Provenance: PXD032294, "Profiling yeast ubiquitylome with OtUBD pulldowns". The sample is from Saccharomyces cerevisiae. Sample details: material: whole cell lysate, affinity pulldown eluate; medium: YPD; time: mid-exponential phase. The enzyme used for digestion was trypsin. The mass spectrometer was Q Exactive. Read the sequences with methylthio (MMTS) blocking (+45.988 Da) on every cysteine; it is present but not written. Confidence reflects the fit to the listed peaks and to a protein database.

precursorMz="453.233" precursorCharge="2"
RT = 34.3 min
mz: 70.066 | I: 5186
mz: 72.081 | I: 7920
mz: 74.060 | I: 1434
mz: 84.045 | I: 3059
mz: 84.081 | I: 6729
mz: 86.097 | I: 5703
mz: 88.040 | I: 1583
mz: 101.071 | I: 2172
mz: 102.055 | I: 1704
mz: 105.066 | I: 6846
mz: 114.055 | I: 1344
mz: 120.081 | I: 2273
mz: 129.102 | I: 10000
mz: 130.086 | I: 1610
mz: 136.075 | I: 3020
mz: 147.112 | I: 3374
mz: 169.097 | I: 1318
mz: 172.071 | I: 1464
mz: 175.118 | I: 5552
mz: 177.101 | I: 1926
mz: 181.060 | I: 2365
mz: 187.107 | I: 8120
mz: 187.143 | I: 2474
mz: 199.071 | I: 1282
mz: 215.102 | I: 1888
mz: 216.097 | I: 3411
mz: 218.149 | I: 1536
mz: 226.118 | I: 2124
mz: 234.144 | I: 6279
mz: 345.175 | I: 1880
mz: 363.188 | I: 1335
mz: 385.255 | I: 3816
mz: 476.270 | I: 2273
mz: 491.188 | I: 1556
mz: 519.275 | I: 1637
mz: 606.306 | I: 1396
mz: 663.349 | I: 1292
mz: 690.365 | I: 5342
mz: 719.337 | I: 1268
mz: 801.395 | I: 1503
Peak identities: 147.112 y1, 234.144 y2, 363.188 y3, 476.270 y4, 690.365 y6, 216.097 b2, 129.102 y1-H2O, 130.086 y1-NH3, 345.175 y3-H2O, 801.395 y7-NH3, 199.071 b2-NH3, 72.081 immonium V, 84.045 immonium E-H2O, 84.081 immonium K-NH3, 86.097 immonium L/I, 88.040 immonium D, 101.071 immonium Q, 102.055 immonium E
Interpretation: SQDVLESK (firm, 99%)
Elemental formula: C37H64N10O16
Share of listed intensity explained: 53%
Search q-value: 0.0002
From protein: ATP-dependent helicase FUN30 (FUN30, P31380)
Residues: 1103-1110